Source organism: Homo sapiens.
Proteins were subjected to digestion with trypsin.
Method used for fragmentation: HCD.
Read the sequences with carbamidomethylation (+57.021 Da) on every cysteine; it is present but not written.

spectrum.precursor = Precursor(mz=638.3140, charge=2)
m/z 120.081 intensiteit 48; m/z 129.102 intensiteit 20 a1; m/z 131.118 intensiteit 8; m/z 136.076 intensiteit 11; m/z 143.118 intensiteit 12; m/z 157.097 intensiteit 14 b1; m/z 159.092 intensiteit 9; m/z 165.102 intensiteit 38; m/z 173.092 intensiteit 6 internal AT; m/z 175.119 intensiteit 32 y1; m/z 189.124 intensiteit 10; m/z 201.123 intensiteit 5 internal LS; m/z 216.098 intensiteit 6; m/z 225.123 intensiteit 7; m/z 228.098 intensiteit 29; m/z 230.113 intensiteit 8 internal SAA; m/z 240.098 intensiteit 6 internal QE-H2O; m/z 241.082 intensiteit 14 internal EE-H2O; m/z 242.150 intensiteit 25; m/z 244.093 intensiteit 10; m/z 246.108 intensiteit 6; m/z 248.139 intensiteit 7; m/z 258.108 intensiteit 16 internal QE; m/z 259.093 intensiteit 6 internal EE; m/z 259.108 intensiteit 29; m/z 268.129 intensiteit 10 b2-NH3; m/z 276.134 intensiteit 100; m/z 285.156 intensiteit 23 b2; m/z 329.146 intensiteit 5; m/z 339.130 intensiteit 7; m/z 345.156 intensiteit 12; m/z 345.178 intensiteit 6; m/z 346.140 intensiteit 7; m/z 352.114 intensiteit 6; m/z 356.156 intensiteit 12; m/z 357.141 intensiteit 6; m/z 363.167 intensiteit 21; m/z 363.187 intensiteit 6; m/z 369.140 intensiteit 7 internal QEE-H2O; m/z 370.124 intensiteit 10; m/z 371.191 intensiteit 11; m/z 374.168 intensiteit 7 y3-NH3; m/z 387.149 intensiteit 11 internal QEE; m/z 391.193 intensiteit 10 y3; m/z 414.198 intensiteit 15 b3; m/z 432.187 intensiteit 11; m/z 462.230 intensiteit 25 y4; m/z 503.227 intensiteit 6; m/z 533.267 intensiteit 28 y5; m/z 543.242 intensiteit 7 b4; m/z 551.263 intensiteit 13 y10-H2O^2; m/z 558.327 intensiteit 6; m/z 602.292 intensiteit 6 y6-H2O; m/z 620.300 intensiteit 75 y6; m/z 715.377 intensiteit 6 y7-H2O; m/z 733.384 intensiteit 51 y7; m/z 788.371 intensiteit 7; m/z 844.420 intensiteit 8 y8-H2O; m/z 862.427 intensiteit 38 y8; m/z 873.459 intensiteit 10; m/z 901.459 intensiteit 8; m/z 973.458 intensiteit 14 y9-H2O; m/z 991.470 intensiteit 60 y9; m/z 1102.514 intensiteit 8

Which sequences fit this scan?
(carb)-LQEELSAATDR (99%)

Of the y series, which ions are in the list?
y1, y3, y4, y5, y6, y7, y8 and y9.

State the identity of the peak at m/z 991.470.
The signal at m/z 991.470 is annotated y9: the last 9 residues (EELSAATDR), charge 1+.